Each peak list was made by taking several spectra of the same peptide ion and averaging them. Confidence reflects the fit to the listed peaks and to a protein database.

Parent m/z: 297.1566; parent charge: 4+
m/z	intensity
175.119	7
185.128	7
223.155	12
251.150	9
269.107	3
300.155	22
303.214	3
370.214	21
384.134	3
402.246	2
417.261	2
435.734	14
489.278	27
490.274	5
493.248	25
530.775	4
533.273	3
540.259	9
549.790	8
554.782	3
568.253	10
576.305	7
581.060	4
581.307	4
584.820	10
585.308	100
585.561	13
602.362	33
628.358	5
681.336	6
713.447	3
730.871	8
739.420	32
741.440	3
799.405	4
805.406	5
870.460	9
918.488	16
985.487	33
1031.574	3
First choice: AIDM[Oxidation]HISNLR
Conf.: 0.99
Not ruled out: none in contention
Modifications: oxidation on M4
Monoisotopic mass: 1184.5972 Da
Explained intensity: 32%
Cleavages seen: 7 of 9
Species: Escherichia coli
Order not shown by the fragments: A1-I2, N8-L9
Peaks accounted for: 175.119 (y1), 185.128 (b2), 300.155 (b3), 370.214 (y6 2+), 402.246 (y3), 489.278 (y4), 490.274 (y4 isotope), 602.362 (y5), 739.420 (y6)

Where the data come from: In terms of species, the sample is from Escherichia coli. Tandem mass spectra were obtained by HCD.